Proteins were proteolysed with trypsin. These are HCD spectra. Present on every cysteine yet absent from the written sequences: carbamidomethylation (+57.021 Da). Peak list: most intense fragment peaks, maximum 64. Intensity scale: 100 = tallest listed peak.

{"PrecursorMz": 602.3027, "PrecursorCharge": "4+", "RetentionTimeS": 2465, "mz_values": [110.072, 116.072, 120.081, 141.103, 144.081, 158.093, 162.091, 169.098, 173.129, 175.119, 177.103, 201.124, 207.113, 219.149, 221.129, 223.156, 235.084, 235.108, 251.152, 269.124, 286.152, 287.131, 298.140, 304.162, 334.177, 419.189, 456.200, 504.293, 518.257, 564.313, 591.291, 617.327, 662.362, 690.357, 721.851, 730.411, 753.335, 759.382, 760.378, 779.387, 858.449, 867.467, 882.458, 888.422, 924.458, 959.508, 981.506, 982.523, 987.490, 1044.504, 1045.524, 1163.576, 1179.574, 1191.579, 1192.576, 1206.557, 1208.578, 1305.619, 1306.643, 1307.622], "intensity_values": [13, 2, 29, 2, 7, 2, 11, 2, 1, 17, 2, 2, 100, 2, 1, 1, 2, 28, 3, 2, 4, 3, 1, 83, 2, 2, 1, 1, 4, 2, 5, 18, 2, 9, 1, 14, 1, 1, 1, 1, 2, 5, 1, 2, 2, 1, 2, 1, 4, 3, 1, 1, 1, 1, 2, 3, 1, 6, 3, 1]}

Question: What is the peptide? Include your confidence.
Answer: SFVTFRGEPAEGFNHLVVDER (0.99)

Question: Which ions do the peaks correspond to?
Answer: 110.07 H immonium, 120.08 F immonium, 141.10 int(PA-CO), 158.09 y1-NH3, 169.10 int(PA), 173.13 int(VT-CO), 175.12 y1, 201.12 int(VT), 207.11 a2, 223.16 int(HL-CO), 235.11 b2, 251.15 int(HL), 286.15 y2-H2O, 298.14 int(EPA), 304.16 y2, 334.18 b3, 419.19 y3, 456.20 int(GFNH), 504.29 int(VTFR), 518.26 y4, 617.33 y5, 730.41 y6, 867.47 y7, 924.46 b8, 981.51 y8

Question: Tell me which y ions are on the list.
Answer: y1, y2, y3, y4, y5, y6, y7 and y8.

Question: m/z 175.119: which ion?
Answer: mz=175.119; ion=y1; description=the last residue (R), charge 1+